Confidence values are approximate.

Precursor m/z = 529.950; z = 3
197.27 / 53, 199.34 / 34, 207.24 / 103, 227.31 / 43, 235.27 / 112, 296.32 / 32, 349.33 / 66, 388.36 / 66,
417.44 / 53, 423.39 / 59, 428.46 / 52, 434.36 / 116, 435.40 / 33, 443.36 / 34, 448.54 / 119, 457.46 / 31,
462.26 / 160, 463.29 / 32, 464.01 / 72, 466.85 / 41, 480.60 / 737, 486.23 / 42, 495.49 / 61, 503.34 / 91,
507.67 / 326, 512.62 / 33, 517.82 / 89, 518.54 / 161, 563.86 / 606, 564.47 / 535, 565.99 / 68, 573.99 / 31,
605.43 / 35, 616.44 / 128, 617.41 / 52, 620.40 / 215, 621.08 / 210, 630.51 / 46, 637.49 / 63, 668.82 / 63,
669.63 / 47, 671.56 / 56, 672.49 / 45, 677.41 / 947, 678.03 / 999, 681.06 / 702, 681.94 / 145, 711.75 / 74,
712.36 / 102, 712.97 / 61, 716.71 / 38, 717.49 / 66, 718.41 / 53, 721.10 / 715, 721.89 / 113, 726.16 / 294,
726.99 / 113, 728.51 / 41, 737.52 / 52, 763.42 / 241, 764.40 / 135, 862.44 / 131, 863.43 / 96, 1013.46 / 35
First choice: FSNIISAHIDETIK
Chance of being right: 99%
Explained intensity: 34% | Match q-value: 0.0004 | Stretches of unproven order: H8-K14
Ion assignments:
y12(2+) 677.41
y13(2+) 721.10
y10(2+) 563.86
y9(2+) 507.67
y11(2+) 620.40
b4 462.26
b2 235.27
a2 207.24
y8(2+) 464.01
b3 349.33
y7(2+) 428.46
y9 1013.46
b4 isotope 463.29

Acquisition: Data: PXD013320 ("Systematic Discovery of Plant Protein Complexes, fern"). The sample material stems from Ceratopteris richardii. Sample details: run type: fraction series; material: frond extract; extract: native extract, size exclusion chromatography. Digestion: trypsin. Spectra from Orbitrap Fusion. Fragments were measured at unit resolution, so match them within 0.5 m/z.